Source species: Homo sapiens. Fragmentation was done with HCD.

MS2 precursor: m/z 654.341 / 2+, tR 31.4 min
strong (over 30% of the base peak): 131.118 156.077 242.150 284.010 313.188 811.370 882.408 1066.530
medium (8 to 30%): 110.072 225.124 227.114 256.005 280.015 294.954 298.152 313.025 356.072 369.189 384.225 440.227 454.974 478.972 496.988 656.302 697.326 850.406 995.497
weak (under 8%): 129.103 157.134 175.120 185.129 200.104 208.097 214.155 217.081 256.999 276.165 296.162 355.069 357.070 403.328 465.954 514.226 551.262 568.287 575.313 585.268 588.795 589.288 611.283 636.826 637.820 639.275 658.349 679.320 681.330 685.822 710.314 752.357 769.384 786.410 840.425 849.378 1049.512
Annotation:
ion	m/z
y1	156.077
y2	227.114
y3	298.152
y4	369.189
y5	440.227
y6	568.287
y7	697.326
y8	811.370
y9	882.408
y10	995.497
y11	1066.530
b2	242.150
b3	313.188
y6-NH3	551.262
y7-H2O	679.320
y11-NH3	1049.512
y12-H2O++	588.795
y12-NH3++	589.288
b2-NH3	225.124
b3-NH3	296.162
a2	214.155
int AL-CO	157.134
int AL	185.129
int QA	200.104
int QALA	384.225
H immonium	110.072
Rank 1: LQALANEQAAAAH
Assignment confidence: 0.99
Modifications: none | Monoisotopic mass: 1306.6630 Da | Bonds covered: 11 of 12